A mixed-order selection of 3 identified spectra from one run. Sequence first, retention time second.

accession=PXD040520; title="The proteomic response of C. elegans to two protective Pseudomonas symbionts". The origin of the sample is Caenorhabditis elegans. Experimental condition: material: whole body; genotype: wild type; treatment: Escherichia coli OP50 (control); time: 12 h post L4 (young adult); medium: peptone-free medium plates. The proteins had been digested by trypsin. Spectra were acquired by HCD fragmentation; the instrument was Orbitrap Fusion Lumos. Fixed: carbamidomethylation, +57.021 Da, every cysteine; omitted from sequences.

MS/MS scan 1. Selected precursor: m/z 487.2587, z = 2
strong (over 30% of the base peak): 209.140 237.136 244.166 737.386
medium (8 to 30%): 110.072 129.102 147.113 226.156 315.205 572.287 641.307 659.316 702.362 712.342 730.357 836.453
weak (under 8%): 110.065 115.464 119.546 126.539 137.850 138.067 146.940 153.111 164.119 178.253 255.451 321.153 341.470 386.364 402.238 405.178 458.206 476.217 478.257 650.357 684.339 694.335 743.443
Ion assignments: 244.166 y2 | 737.386 y7 | 209.140 a2 | 237.136 b2 | 110.072 imm. H | 836.453 y8 | 712.342 b7-H2O | 226.156 y2-H2O | 730.357 b7 | 641.307 b6-H2O | 659.316 b6 | 702.362 a7 | 129.102 y1-H2O | 315.205 y3 | 147.113 y1 | 572.287 b5 | 478.257 precursor-H2O++ | 650.357 y6 | 402.238 y4 | 321.153 b6-H2O++
Best hit: HVSTFSAPK
How sure: 99%
RT (min): 29.7

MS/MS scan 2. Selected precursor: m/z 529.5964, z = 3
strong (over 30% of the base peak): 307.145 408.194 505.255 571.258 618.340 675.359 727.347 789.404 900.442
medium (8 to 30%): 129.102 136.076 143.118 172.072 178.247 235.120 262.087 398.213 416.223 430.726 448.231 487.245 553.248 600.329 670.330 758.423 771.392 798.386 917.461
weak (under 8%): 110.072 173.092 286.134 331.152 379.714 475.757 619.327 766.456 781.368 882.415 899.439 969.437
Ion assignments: 571.258 y4 | 727.347 y6 | 789.404 b8 | 307.145 y2 | 408.194 y3 | 900.442 b10-NH3 | 505.255 b5 | 675.359 b7 | 618.340 b6 | 917.461 b10 | 670.330 y5 | 430.726 b9++ | 798.386 y7 | 235.120 b2 | 172.072 internal GN | 771.392 b8-H2O | 136.076 imm. Y | 129.102 y1-H2O | 600.329 b6-H2O | 448.231 b4 | 553.248 y4-H2O | 262.087 internal TC | 487.245 b5-H2O | 286.134 y4++ | 331.152 b3-H2O | 899.439 b10-H2O | 110.072 imm. H | 781.368 y7-NH3 | 969.437 y9
Best hit: HPNVGLGNAGVYTCK
How sure: 99%
RT (min): 60.3

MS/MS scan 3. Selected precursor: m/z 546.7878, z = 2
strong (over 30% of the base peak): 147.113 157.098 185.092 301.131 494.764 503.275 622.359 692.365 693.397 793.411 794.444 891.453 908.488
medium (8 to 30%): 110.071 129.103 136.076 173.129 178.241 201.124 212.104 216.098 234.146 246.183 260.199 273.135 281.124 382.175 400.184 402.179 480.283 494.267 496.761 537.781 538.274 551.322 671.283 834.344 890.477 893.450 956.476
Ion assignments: 693.397 y7 | 908.488 y9 | 794.444 y8 | 622.359 y6 | 157.098 a2 | 503.275 y10++ | 147.113 y1 | 494.764 y10-NH3++ | 185.092 b2 | 538.274 precursor-NH3++ | 494.267 y10-H2O++ | 537.781 precursor-H2O++ | 551.322 y5 | 212.104 internal PN | 480.283 y4 | 129.103 y1-H2O | 890.477 y9-H2O | 382.175 b4-H2O | 246.183 y2 | 281.124 b3-H2O | 216.098 internal NT | 400.184 b4
Best hit: SPNTAAASFVK
How sure: 99%
RT (min): 54.2